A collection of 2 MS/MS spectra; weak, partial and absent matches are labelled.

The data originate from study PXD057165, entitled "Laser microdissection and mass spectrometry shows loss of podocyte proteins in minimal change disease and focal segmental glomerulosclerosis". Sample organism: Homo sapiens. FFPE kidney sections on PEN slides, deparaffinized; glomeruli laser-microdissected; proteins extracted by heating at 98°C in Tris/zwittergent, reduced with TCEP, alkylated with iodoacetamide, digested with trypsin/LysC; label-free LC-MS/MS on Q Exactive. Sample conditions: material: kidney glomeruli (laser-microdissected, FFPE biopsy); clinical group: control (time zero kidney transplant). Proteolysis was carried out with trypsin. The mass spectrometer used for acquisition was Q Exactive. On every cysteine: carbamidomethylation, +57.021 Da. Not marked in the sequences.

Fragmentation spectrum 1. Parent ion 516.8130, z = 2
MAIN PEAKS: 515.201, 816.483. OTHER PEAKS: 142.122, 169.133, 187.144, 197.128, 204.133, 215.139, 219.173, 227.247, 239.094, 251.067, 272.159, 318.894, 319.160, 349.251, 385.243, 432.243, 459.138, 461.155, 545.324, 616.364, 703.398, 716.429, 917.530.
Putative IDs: no confident match

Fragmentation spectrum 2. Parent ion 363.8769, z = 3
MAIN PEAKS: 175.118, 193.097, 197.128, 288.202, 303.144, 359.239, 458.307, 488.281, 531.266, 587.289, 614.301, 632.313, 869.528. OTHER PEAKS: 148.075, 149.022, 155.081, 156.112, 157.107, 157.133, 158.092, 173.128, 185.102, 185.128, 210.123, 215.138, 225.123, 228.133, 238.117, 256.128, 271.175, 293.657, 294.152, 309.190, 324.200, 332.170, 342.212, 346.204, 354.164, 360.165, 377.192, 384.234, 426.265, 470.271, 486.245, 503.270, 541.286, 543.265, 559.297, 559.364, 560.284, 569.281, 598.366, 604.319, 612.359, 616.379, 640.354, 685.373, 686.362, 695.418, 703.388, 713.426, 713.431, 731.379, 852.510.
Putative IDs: no reliable match